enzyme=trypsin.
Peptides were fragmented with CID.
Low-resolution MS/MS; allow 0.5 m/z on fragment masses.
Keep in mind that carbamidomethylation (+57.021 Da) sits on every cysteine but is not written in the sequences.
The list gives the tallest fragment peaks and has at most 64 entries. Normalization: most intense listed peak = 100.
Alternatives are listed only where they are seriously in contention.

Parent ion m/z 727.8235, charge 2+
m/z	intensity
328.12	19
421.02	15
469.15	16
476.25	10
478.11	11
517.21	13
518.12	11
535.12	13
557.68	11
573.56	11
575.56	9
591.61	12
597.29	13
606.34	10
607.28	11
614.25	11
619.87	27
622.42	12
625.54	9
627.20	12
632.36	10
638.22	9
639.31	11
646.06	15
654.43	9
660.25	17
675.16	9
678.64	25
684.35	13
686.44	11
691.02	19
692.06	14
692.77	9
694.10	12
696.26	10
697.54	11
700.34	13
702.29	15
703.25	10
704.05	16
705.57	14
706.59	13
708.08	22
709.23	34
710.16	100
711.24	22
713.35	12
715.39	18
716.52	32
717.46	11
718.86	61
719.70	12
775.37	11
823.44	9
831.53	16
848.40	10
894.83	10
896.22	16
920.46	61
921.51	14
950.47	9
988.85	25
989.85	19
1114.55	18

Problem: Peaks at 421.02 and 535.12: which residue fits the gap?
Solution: Spacing 114.10 -> asparagine (N), residue mass 114.04.

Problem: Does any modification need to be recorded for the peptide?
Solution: No modification to report.

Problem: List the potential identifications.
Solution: TDFGNPSEMMGLR (almost certain, 99%)

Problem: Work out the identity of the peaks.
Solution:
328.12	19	y3-17
421.02	15	b4
469.15	16	n/a
476.25	10	y4
478.11	11	n/a
517.21	13	b5-18
518.12	11	n/a
535.12	13	b5
557.68	11	n/a
573.56	11	n/a
575.56	9	n/a
591.61	12	n/a
597.29	13	n/a
606.34	10	n/a
607.28	11	y5
614.25	11	n/a
619.87	27	y11^2+
622.42	12	n/a
625.54	9	n/a
627.20	12	n/a
632.36	10	n/a
638.22	9	n/a
639.31	11	n/a
646.06	15	n/a
654.43	9	n/a
660.25	17	n/a
675.16	9	n/a
678.64	25	n/a
684.35	13	n/a
686.44	11	n/a
691.02	19	n/a
692.06	14	n/a
692.77	9	n/a
694.10	12	n/a
696.26	10	n/a
697.54	11	n/a
700.34	13	n/a
702.29	15	n/a
703.25	10	n/a
704.05	16	n/a
705.57	14	n/a
706.59	13	n/a
708.08	22	n/a
709.23	34	n/a
710.16	100	n/a
711.24	22	n/a
713.35	12	n/a
715.39	18	n/a
716.52	32	n/a
717.46	11	n/a
718.86	61	prec-18^2+
719.70	12	n/a
775.37	11	n/a
823.44	9	y7
831.53	16	n/a
848.40	10	b8
894.83	10	n/a
896.22	16	n/a
920.46	61	y8
921.51	14	y8 M+1
950.47	9	n/a
988.85	25	n/a
989.85	19	n/a
1114.55	18	n/a

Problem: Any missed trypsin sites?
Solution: Missed cleavages: none.

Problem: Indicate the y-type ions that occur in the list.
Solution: y4, y5, y7, y8 and y11.

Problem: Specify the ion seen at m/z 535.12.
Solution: m/z 535.12 is identified as b5, representing the first 5 residues (TDFGN), charge 1+.

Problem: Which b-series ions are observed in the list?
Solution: b4, b5 and b8.